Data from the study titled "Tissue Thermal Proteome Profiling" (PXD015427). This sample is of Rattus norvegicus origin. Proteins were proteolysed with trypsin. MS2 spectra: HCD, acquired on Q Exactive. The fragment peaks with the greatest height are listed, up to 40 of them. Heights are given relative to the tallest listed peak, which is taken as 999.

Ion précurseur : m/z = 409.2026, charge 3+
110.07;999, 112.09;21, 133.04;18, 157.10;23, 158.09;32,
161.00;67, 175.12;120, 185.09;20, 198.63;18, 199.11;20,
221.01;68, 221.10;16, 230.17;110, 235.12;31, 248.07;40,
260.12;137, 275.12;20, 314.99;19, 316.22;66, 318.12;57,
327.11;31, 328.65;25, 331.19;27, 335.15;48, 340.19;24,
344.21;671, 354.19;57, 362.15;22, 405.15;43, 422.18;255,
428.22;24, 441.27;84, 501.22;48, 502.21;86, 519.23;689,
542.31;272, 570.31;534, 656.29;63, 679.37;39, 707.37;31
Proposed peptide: [TMT6plex]-NPEHPSC[Carbamidomethyl]R [near certain, 99%]
Modified residues: a TMT 6/10/11-plex tag on the N-terminus and carbamidomethylation on C7
Formula: C47[13C]4H81N16[15N]O16S
Precursor error: -1.0 ppm
Bond coverage: 7 of 7
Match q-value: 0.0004
Taxon: Rattus norvegicus
Measured neutral mass: 1224.586 Da
Fragment matches:
110.07;999 (immonium H), 112.09;21 (immonium R-NH3), 133.04;18 (immonium C(cam)), 157.10;23 (internal-PS-CO), 158.09;32 (y1-NH3),
161.00;67 (?), 175.12;120 (y1), 185.09;20 (internal-PS), 198.63;18 (?), 199.11;20 (?),
221.01;68 (?), 221.10;16 (?), 230.17;110 (intact tag), 235.12;31 (internal-HP), 248.07;40 (internal-SC[Carbamidomethyl]),
260.12;137 (y4++), 275.12;20 (?), 314.99;19 (?), 316.22;66 (a1), 318.12;57 (y2-NH3),
327.11;31 (?), 328.65;25 (y5++), 331.19;27 (?), 335.15;48 (y2), 340.19;24 (?),
344.21;671 (b1), 354.19;57 (b4++), 362.15;22 (?), 405.15;43 (y3-NH3), 422.18;255 (y3),
428.22;24 (?), 441.27;84 (b2), 501.22;48 (y4-H2O), 502.21;86 (y4-NH3), 519.23;689 (y4),
542.31;272 (a3), 570.31;534 (b3), 656.29;63 (y5), 679.37;39 (a4), 707.37;31 (b4)